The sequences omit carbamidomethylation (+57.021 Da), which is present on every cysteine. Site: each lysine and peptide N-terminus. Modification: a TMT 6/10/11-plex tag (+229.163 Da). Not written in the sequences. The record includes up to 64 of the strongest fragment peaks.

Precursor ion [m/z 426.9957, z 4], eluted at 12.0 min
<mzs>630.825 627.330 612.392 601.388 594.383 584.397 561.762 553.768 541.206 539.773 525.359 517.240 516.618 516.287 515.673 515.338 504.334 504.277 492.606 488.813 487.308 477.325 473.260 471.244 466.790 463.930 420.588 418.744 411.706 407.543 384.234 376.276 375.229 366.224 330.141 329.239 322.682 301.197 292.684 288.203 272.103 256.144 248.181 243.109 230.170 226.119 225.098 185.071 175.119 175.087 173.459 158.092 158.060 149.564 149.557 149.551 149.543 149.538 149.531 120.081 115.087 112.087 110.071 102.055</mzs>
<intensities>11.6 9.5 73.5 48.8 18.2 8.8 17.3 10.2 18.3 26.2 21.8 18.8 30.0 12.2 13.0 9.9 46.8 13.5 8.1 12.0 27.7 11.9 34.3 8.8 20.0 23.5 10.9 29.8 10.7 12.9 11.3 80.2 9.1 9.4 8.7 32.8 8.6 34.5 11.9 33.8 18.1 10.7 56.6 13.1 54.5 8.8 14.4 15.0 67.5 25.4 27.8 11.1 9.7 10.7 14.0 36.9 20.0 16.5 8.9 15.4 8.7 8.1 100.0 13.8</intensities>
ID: REEEAKSELR
P(correct): 0.90
Lower-ranked matches: nothing close
PTMs: only the fixed ones | Molecular formula: C66[13C]8H127N19[15N]2O24 | Mass error: -2.0 ppm | Share of listed intensity explained: 19% | Backbone bonds with an ion: 5 of 9 | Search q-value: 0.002 | Source protein: Translation initiation factor eIF2B subunit delta (EIF2B4, Q9UI10) | Location: 292-301 | Protein's organism: Homo sapiens
Ions assigned: 102.06 imm(E) | 112.09 imm(R-NH3) | 158.09 y1-NH3 | 175.12 y1 | 230.17 tag ion | 288.20 y2 | 322.68 b3++ | 466.79 y6++ | 473.26 b8+++ | 504.28 y4 | 627.33 b3-NH3

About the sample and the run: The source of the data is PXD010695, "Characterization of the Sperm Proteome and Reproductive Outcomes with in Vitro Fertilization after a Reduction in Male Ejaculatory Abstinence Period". The sample was obtained from Homo sapiens. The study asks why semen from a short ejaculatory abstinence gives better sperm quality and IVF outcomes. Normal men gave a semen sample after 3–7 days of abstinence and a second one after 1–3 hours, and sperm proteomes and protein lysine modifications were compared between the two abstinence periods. Sample details: material: sperm from semen; clinical group: normal. Peptides were generated by digestion with trypsin. How were the spectra acquired? On Orbitrap Fusion, using HCD.